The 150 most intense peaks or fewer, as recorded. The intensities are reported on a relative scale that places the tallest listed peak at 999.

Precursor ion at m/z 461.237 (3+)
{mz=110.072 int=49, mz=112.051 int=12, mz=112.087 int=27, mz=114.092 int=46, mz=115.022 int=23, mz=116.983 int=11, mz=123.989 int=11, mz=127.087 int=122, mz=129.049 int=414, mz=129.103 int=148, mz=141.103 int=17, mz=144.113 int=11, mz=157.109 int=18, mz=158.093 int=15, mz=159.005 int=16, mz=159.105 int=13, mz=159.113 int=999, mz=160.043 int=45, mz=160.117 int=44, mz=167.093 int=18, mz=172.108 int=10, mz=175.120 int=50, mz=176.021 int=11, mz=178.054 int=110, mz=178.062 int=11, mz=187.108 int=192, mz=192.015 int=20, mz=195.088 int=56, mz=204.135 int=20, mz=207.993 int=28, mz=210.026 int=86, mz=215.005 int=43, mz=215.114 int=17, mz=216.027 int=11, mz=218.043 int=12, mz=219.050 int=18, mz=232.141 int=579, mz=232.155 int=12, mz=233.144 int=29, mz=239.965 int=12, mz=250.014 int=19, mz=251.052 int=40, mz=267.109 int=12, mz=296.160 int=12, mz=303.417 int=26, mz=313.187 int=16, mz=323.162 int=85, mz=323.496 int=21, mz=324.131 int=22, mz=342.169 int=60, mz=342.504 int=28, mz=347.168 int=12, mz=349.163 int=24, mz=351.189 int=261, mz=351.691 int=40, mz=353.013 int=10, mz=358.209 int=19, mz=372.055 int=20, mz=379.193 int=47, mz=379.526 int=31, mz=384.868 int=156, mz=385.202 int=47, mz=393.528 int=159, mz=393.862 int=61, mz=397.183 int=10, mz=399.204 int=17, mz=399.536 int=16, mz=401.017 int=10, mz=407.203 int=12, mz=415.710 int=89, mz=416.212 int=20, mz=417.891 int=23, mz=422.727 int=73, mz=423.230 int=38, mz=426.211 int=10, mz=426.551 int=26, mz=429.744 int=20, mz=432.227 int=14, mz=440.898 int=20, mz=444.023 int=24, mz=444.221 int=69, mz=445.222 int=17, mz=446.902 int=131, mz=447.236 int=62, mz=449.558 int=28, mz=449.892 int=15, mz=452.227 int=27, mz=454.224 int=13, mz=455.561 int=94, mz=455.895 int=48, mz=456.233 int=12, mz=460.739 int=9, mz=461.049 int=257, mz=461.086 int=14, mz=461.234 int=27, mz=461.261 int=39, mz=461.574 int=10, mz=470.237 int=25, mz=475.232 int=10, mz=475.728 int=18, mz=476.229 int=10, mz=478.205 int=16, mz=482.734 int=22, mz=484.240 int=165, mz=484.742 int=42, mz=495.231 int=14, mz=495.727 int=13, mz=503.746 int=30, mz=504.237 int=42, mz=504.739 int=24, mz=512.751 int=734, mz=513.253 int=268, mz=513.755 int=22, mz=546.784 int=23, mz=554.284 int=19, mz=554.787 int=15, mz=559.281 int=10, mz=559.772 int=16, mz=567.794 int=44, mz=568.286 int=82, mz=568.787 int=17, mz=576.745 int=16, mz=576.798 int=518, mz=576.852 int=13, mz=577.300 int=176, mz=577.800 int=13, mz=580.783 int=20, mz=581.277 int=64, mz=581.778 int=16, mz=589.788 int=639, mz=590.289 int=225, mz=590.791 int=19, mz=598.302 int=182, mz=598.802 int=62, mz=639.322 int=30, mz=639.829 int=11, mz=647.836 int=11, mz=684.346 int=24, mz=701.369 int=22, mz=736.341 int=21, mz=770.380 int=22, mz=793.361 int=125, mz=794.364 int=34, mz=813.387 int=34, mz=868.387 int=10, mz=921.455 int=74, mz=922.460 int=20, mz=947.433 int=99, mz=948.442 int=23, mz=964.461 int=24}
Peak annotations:
175.120 → y1+
232.141 → y2+
347.168 → y3+
444.221 → y4+
701.369 → y6+
351.189 → y6++
415.710 → y7++
484.240 → y8++
512.751 → y9++
342.169 → y9+++
598.302 → y10++
399.204 → y10+++
647.836 → y11++
432.227 → y11+++
187.108 → b2+
358.209 → b3+
157.109 → y1-H2O+
158.093 → y1-NH3+
215.114 → y2-NH3+
426.211 → y4-H2O+
684.346 → y6-NH3+
813.387 → y7-NH3+
475.232 → y8-H2O++
475.728 → y8-NH3++
503.746 → y9-H2O++
504.237 → y9-NH3++
589.788 → y10-NH3++
639.322 → y11-NH3++
921.455 → b8-NH3+
159.113 → a2+
455.561 → precursor-NH3+++
461.234 → precursor+++
167.093 → int(GH-CO)
195.088 → int(GH)
267.109 → int(HE)
324.131 → int(GHE)
470.237 → int(TRPD)
495.231 → int(K(carb)GHE)
110.072 → immonium H
112.087 → immonium R-NH3
160.117 → a2+ M+1
233.144 → y2+ M+1
342.504 → y9+++ M+1
351.691 → y6++ M+1
399.536 → y10+++ M+1
416.212 → y7++ M+1
445.222 → y4+ M+1
455.895 → precursor-NH3+++ M+1
456.233 → precursor-NH3+++ M+2
476.229 → y8-NH3++ M+1
484.742 → y8++ M+1
504.739 → y9-NH3++ M+1
513.253 → y9++ M+1
513.755 → y9++ M+2
590.289 → y10-NH3++ M+1
590.791 → y10-NH3++ M+2
598.802 → y10++ M+1
639.829 → y11-NH3++ M+1
922.460 → b8-NH3+ M+1
Likeliest peptide: SVK(carb)GHETRPDGR - 0.85
Calculated mass: 1380.6858 Da
Share of listed intensity explained: 57%
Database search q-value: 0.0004
Source protein: Nitrite oxidoreductase, alpha subunit (nxrA, A0A0S4KRS1)
Taxon: Candidatus Nitrospira
Observed mass: 1380.689 Da
Residues whose order the peaks leave open: T7-R8

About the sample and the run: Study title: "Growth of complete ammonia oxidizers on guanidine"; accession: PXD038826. This sample is of Candidatus Nitrospira inopinata origin. Enzyme used for proteolysis: trypsin. Instrument and fragmentation method: Q Exactive HF, HCD.